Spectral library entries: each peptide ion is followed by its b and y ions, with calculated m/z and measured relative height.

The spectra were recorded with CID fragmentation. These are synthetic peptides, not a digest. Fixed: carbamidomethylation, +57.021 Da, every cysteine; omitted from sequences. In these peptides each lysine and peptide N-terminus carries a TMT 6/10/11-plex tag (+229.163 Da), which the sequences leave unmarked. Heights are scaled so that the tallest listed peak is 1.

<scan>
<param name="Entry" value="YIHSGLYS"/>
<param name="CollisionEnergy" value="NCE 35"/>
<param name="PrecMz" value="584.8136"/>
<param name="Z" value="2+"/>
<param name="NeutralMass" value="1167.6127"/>
<mz_values>450.761 532.292 394.219 643.377 900.514 269.113 365.708 506.318 730.409 787.430 393.234 526.251 663.310</mz_values>
<intensity_values>1.000 0.850 0.320 0.160 0.090 0.060 0.050 0.050 0.040 0.040 0.030 0.030 0.020</intensity_values>
<ann>"b6^2" "b7^2" "b5^2" "b3" "b6" "y2" "b4^2" "b2" "b4" "b5" "b1" "y5" "y6"</ann>
</scan>

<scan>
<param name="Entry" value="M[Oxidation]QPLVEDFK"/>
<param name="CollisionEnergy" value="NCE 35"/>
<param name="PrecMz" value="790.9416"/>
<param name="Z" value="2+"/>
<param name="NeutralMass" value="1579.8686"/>
<mz_values>376.276 1076.619 523.344 1205.607 377.206 1058.539 715.401 866.482 767.414 979.566 490.287 602.317 433.745 638.371 814.469 1204.677 505.264 943.512 538.813</mz_values>
<intensity_values>1.000 0.590 0.550 0.430 0.290 0.220 0.170 0.140 0.100 0.090 0.080 0.080 0.050 0.050 0.050 0.050 0.040 0.030 0.020</intensity_values>
<ann>"y1" "y7" "y2" "b8" "b1" "b7" "b4" "y5" "y4" "y6" "y6^2" "b3" "y5^2" "y3" "b5" "y8" "b2" "b6" "y7^2"</ann>
</scan>

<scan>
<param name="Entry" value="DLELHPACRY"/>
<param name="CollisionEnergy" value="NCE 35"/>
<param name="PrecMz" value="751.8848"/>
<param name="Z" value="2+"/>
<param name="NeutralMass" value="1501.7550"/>
<mz_values>666.303 587.324 837.467 700.408 916.446 803.362 345.197 1158.572 661.348 1045.488 458.281 503.282 569.250 583.297 1005.557 419.237 467.763 498.213 579.790 338.182 934.520 1165.587</mz_values>
<intensity_values>1.000 0.840 0.760 0.740 0.490 0.450 0.390 0.360 0.260 0.190 0.160 0.160 0.110 0.080 0.080 0.070 0.070 0.050 0.040 0.030 0.030 0.020</intensity_values>
<ann>"y5" "b3" "b5" "b4" "y7" "y6" "b1" "y9" "b9^2" "y8" "b2" "b7^2" "y4" "b8^2" "b7" "b5^2" "b6^2" "y3" "y9^2" "y2" "b6" "b8"</ann>
</scan>

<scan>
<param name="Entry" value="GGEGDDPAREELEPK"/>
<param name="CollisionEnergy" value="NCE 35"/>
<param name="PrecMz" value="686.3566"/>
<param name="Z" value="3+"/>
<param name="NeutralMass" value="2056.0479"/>
<mz_values>649.369 760.331 645.304 706.883 473.328 792.871 671.807 715.455 607.286 973.540</mz_values>
<intensity_values>1.000 0.570 0.130 0.130 0.100 0.070 0.030 0.020 0.010 0.010</intensity_values>
<ann>"y9^2" "b6" "b5" "y10^2" "y2" "b13^2" "b11^2" "y4" "b10^2" "y6"</ann>
</scan>